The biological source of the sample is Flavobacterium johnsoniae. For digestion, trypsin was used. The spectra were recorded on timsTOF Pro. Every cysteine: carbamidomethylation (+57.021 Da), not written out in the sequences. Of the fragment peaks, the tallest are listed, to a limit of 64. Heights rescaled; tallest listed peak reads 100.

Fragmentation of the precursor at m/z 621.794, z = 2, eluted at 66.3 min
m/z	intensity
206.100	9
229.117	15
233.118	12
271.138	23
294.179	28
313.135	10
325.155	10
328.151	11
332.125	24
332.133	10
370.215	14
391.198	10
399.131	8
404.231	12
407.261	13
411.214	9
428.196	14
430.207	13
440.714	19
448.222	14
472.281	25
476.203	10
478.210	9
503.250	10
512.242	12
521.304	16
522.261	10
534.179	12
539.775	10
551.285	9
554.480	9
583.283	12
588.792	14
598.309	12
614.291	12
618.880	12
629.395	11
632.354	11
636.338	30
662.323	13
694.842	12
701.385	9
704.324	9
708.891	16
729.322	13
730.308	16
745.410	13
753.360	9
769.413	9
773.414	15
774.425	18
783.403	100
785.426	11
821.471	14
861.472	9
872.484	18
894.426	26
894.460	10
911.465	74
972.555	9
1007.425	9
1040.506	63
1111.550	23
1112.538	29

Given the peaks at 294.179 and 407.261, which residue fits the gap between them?
The spacing of 113.082 matches leucine or isoleucine (L/I), whose residue mass is 113.084.

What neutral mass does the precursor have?
1241.573 Da, from (m/z − 1.00728) × 2.

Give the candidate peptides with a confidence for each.
MAEQFDNLFK, 99%

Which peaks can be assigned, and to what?
y2 = 294.179, b3 = 332.125, y3 = 407.261, y8-NH3²⁺ = 512.242, y4 = 521.304, y5 = 636.338, y6 = 783.403, y7-NH3 = 894.426, y7 = 911.465, y8 = 1040.506, y9 = 1111.550